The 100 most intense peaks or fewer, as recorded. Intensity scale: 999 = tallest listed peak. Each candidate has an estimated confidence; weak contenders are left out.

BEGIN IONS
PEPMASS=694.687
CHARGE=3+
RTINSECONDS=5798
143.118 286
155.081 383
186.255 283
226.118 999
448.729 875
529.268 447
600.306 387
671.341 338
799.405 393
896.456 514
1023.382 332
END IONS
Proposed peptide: GFGAVEGAPPGVFPGAAAGPGGNK - toss-up, 60%
Precursor neutral mass: 2081.039 Da
Marked peaks: [(529.268, "y6"), (600.306, "y7"), (671.341, "y8"), (799.405, "y10"), (896.456, "y11"), (448.729, "y11++"), (155.081, "int. PG"), (226.118, "int. GAP")]

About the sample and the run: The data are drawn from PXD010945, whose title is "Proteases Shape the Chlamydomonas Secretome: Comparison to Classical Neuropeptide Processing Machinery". This sample is of Chlamydomonas reinhardtii origin. Recorded for this sample: material: soluble secretome of mating gametes; extract: SDS-PAGE gel slice, tryptic digest. The protease used was trypsin. Acquisition was done on Orbitrap Fusion.